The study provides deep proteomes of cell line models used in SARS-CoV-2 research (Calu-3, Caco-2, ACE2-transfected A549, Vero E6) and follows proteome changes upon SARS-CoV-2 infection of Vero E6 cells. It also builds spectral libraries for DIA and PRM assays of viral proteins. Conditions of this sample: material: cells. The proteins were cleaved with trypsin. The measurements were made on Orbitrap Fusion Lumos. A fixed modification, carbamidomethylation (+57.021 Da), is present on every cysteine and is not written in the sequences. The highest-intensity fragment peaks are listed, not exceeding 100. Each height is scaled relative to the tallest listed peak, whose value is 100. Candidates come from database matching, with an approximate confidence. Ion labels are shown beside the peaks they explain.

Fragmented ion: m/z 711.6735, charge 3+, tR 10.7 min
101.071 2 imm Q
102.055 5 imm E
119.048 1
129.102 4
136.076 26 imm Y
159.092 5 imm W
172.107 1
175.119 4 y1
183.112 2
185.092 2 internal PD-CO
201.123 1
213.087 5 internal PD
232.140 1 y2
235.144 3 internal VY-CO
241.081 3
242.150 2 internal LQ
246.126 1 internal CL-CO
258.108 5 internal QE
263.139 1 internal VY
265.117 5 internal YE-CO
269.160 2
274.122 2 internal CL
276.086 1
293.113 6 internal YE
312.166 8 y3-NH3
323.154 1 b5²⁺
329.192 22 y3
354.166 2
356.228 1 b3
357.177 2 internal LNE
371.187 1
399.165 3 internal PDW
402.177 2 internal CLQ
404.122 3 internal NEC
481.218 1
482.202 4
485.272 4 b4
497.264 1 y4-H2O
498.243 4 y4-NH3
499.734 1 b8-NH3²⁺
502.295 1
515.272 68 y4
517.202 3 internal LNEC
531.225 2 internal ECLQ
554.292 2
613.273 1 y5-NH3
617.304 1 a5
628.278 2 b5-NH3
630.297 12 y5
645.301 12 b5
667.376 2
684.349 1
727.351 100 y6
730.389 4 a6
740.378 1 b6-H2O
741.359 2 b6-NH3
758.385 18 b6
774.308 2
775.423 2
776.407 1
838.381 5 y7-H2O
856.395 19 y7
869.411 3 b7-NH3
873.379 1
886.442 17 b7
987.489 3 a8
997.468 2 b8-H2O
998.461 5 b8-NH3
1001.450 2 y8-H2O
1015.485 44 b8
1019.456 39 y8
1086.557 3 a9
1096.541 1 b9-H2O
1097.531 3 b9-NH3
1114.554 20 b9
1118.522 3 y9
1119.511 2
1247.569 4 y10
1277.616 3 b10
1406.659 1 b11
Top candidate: KLNECLQEVYEPDWPGR
Confidence in the match: 99%
Mods: only the fixed ones
Chemical formula: C94H141N25O30S
Calculated monoisotopic mass: 2131.9997 Da
Precursor mass error: -0.5 ppm
Explained intensity: 93%
Backbone bonds with an ion: 14 of 16